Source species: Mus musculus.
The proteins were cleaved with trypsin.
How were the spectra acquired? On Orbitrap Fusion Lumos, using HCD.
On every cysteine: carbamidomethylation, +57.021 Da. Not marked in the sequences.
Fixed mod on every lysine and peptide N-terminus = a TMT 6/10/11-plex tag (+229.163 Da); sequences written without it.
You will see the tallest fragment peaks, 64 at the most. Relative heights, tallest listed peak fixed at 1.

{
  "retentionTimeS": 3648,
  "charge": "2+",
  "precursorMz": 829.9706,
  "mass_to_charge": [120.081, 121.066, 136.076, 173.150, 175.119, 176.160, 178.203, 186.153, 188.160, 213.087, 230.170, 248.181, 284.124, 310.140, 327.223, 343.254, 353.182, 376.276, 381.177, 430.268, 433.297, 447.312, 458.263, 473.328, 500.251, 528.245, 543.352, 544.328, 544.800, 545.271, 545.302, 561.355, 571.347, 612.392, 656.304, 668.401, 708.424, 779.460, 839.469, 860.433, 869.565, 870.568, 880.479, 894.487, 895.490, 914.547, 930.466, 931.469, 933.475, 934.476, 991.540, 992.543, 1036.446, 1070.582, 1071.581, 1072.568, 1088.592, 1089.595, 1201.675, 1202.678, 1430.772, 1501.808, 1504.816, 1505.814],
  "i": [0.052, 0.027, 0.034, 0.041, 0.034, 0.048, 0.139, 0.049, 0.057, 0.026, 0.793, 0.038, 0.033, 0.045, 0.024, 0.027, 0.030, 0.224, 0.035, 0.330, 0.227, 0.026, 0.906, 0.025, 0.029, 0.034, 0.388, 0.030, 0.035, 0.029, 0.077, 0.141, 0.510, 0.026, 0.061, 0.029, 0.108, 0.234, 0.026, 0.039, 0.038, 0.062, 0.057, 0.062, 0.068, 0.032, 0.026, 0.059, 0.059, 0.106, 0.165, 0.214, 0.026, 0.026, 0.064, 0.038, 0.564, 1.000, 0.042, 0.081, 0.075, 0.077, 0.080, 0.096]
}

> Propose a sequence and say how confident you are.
{"PMLPPDAFQGK": "99%"}

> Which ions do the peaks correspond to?
y1 (376.276), y2 (433.297), y3 (561.355), y4 (708.424), y5 (779.460), y6 (894.487), y7 (991.540), y8 (1088.592), y8^2 (544.800), y9 (1201.675), b1 (327.223), b2 (458.263), b3 (571.347), b4 (668.401), b6 (880.479), y3-NH3 (544.328), y8-H2O (1070.582), a2 (430.268), a3 (543.352), internal PD (213.087), internal PDA (284.124), internal PPD (310.140), internal PPDA (381.177), internal PPDAF (528.245), internal PPDAFQ (656.304), immonium F (120.081), tag ion (230.170), y6 iso1 (895.490)

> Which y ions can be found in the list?
y1, y2, y3, y4, y5, y6, y7, y8 and y9.

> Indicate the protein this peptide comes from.
2,4-dienoyl-CoA reductase [(3E)-enoyl-CoA-producing], mitochondrial (Decr1, Q9CQ62), residues 50 to 60.

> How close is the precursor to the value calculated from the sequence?
Error in ppm: -0.1 (calculated m/z 829.9706).